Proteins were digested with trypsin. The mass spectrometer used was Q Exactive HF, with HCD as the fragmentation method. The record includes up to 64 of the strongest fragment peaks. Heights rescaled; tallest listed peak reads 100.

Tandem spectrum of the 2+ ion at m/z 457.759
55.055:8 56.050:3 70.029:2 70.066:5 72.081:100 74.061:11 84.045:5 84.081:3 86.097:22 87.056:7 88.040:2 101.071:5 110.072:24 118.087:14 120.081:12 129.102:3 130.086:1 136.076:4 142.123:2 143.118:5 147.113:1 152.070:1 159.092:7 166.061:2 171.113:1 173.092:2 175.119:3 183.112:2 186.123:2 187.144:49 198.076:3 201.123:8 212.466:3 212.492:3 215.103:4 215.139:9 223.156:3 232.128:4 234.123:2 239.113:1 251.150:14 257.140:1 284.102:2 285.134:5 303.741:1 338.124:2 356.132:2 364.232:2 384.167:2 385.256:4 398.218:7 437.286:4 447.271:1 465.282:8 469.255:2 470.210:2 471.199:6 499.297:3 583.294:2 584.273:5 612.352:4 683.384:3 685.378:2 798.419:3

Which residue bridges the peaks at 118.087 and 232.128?
The gap is 114.041, which matches asparagine (N), residue mass 114.043.

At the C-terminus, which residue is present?
Residue: valine (V).

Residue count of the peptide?
It has 8 residues.

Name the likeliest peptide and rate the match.
TLLHFANV (0.99)

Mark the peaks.
immonium V 72.081, a1 74.061, immonium L/I 86.097, immonium N 87.056, immonium H 110.072, y1 118.087, immonium F 120.081, a2 187.144, y2-NH3 215.103, b2 215.139, internal-LH-CO 223.156, y2 232.128, internal-LH 251.150, internal-HF-CO 257.140, internal-HF 285.134, internal-LLH 364.232, internal-LHF 398.218, a4 437.286, b4-H2O 447.271, b4 465.282, internal-LHFA 469.255, b5 612.352, b6 683.384